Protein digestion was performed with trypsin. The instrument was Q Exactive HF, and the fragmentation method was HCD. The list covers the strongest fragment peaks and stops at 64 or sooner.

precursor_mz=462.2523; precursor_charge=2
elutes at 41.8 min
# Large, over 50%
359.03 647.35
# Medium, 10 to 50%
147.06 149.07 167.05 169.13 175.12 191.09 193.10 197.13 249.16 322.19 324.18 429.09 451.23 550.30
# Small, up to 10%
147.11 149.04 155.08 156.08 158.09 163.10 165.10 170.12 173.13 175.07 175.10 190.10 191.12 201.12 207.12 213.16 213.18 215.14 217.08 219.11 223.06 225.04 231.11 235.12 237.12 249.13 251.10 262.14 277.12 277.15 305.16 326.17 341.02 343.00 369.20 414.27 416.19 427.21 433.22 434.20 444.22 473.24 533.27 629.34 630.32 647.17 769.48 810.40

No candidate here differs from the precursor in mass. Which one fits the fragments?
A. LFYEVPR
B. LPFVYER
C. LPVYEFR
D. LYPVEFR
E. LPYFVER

The answer is D, LYPVEFR.

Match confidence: 0.99
Peak identities:
- 158.09: y1-NH3
- 169.13: int PV-CO
- 175.12: y1
- 197.13: int PV
- 249.16: a2
- 277.12: int EF
- 277.15: b2
- 305.16: y2-NH3
- 322.19: y2
- 324.18: y5²⁺
- 326.17: int PVE
- 433.22: y3-H2O
- 434.20: y3-NH3
- 451.23: y3
- 473.24: int PVEF
- 533.27: y4-NH3
- 550.30: y4
- 629.34: y5-H2O
- 630.32: y5-NH3
- 647.35: y5
- 810.40: y6